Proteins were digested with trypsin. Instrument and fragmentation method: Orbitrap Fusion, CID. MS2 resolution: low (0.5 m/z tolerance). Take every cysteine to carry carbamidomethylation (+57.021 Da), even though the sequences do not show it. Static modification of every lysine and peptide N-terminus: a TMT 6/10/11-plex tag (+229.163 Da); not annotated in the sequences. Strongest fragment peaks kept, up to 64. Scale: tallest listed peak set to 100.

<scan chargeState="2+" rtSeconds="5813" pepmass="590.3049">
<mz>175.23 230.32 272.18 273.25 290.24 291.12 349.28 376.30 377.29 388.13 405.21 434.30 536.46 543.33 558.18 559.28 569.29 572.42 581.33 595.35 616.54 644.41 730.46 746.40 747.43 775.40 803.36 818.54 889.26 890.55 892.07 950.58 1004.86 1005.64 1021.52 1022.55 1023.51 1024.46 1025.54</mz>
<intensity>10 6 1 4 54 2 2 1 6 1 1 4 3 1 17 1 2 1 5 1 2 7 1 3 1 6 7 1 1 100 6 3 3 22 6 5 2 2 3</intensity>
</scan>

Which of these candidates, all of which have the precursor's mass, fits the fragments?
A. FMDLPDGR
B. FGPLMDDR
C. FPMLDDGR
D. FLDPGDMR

B (FGPLMDDR).

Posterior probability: 99%
Annotation:
| m/z | ion |
|---|---|
| 175.23 | y(1) |
| 273.25 | y(2)-NH3 |
| 290.24 | y(2) |
| 349.28 | a(1) |
| 377.29 | b(1) |
| 405.21 | y(3) |
| 434.30 | b(2) |
| 581.33 | prec-H2O++ |
| 644.41 | b(4) |
| 746.40 | y(6) |
| 747.43 | y(6) isotope |
| 775.40 | b(5) |
| 803.36 | y(7) |
| 890.55 | b(6) |
| 1005.64 | b(7) |